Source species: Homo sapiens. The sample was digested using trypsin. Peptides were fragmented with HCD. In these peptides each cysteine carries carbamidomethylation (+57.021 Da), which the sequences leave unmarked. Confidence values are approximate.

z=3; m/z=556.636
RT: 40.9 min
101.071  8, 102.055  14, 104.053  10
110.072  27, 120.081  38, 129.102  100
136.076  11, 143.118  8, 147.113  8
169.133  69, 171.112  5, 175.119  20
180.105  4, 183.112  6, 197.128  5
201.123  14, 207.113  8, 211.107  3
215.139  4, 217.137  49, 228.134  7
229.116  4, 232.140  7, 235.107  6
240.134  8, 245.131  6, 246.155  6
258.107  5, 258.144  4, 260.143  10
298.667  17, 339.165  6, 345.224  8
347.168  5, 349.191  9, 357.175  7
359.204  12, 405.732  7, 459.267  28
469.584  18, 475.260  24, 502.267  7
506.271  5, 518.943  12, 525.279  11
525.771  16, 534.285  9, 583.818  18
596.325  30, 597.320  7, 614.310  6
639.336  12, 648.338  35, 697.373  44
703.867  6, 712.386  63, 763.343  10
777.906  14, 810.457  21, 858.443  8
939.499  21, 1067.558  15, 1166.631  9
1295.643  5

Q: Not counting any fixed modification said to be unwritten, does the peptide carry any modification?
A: No, none to report.

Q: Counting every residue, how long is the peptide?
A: It contains 14 residues.

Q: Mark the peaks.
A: 175.119 = y1, 246.155 = y2, 345.224 = y3, 459.267 = y4, 596.325 = y5, 298.667 = y5^2+, 697.373 = y6, 349.191 = y6^2+, 810.457 = y7, 405.732 = y7^2+, 939.499 = y8, 1067.558 = y9, 534.285 = y9^2+, 1166.631 = y10, 583.818 = y10^2+, 648.338 = y11^2+, 712.386 = y12^2+, 475.260 = y12^3+, 777.906 = y13^2+, 518.943 = y13^3+, 245.131 = b2, 502.267 = b4, 858.443 = b7, 525.279 = y9-H2O^2+, 525.771 = y9-NH3^2+, 639.336 = y11-H2O^2+, 703.867 = y12-NH3^2+, 217.137 = a2, 143.118 = VA-CO internal, 171.112 = VA internal, 197.128 = IT-H2O internal, 201.123 = EV-CO internal, 211.107 = EV-H2O internal, 215.139 = IT internal, 228.134 = VQ internal, 229.116 = EV internal, 240.134 = KE-H2O internal, 258.107 = QE internal, 258.144 = KE internal, 260.143 = MK internal, 339.165 = EVQ-H2O internal, 357.175 = EVQ internal, 101.071 = Q immonium, 102.055 = E immonium, 104.053 = M immonium, 110.072 = H immonium

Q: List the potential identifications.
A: LMKEVQEITHNVAR
Match confidence: very strong